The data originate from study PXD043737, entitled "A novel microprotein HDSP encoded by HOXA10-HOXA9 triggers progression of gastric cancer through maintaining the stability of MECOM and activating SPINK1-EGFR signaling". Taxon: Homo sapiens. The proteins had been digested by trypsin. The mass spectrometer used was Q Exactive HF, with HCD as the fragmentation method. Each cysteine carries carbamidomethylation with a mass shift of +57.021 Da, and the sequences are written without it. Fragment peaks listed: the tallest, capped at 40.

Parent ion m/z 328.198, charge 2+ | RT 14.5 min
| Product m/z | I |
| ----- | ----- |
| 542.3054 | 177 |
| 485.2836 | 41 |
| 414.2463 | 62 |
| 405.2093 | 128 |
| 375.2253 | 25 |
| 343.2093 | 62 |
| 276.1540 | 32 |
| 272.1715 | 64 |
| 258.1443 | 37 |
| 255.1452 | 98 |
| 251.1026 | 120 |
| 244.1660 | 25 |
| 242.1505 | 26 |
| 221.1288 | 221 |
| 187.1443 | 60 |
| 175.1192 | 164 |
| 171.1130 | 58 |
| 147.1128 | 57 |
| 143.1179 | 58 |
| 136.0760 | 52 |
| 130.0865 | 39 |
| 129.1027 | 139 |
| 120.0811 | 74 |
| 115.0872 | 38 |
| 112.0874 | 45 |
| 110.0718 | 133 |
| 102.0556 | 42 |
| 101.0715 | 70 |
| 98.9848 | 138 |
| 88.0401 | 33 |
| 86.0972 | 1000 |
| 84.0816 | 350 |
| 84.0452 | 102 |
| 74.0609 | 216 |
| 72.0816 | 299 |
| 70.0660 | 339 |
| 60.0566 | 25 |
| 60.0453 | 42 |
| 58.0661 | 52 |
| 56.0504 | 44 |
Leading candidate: LGAAAPR
Probability correct: 0.99
Bonds covered: 6 of 6
Protein match: 2'-5'-oligoadenylate synthase 3 (OAS3, Q9Y6K5)
Residues: 47-53
Organism: Homo sapiens
Order not fixed by the main ion series: none
Peak labels: 86.0972 [immonium L/I], 70.0660 [immonium P], 542.3054 [y6], 175.1192 [y1], 255.1452 [y2-NH3], 272.1715 [y2], 414.2463 [y4], 343.2093 [y3], 171.1130 [b2], 143.1179 [a2], 112.0874 [immonium R-NH3], 485.2836 [y5], 242.1505 [b3]